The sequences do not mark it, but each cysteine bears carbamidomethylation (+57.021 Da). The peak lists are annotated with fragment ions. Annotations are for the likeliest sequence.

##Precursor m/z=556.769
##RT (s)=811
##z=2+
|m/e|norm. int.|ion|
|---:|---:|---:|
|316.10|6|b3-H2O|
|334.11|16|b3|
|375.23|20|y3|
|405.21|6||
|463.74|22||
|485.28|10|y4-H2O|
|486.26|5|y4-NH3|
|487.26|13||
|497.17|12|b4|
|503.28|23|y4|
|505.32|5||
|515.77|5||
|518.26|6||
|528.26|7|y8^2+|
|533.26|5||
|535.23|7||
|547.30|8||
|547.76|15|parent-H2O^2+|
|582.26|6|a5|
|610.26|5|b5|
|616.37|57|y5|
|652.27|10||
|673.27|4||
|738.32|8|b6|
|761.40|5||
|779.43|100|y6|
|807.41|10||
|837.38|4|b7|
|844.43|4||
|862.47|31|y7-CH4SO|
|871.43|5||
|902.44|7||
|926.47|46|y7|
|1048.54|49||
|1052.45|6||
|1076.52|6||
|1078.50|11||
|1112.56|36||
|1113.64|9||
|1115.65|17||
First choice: GEM[+15.9949]YIQVEK [confident]
Molecular formula: C48H77N11O17S
Share of listed intensity explained: 59%
Backbone bonds with an ion: 7 of 8
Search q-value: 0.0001
Measured neutral mass: 1111.523 Da
Residues the ladder does not order: E8-K9

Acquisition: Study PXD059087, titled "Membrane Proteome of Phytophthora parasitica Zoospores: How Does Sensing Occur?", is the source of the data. Sample: Phytophthora nicotianae. Conditions of this sample: material: zoospore flagella membrane fraction; time: zoospore stage; medium: V8 liquid medium, then 2% water agar for 7 days, zoospores released in water; extract: membrane-enriched (Mem-PER), SDS-PAGE gel band in-gel tryptic digest. The peptides result from digestion with trypsin. The instrument used was timsTOF Pro.